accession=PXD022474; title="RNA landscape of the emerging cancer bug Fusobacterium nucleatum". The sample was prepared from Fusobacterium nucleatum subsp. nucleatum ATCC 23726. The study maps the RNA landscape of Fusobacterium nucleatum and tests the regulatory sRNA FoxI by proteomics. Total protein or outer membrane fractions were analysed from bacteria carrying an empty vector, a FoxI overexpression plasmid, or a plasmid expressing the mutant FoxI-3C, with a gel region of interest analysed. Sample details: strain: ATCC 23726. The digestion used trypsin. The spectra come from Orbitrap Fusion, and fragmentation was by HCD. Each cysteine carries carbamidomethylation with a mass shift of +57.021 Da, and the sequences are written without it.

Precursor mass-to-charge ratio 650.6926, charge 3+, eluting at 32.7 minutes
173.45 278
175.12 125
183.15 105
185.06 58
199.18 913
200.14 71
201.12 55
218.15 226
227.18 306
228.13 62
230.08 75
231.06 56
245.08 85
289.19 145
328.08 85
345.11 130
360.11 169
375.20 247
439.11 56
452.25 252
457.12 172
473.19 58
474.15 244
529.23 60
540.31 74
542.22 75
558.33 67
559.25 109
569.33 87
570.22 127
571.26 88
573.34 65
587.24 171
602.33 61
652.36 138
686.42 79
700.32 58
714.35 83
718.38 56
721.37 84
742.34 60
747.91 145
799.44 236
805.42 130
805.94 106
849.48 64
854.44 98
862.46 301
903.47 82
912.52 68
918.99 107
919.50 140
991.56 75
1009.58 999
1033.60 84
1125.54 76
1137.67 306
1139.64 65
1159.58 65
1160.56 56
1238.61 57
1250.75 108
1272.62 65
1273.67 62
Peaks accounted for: 199.18 a(2), 200.14 y(2)-H2O, 201.12 y(2)-NH3, 218.15 y(2), 227.18 b(2), 228.13 int. LN, 230.08 int. ND, 231.06 int. DD, 245.08 int. DE, 289.19 y(3), 345.11 int. NDD, 452.25 y(4), 558.33 int. PIFSI, 569.33 y(10)^2, 571.26 b(5), 652.36 y(6), 700.32 b(6), 747.91 y(13)^2, 799.44 y(7), 805.42 y(14)^2, 862.46 y(15)^2, 912.52 y(8), 918.99 y(16)^2, 919.50 y(16)^2 13C, 991.56 y(9)-H2O, 1009.58 y(9), 1137.67 y(10), 1250.75 y(11)
Candidates, best first:
- ILNDDEIKPIFSIYAAK (99%)
Mods: none
Chemical formula: C91H144N20O27
Explained intensity: 60%
Cleavages seen: 14 of 16
Observed mass: 1949.056 Da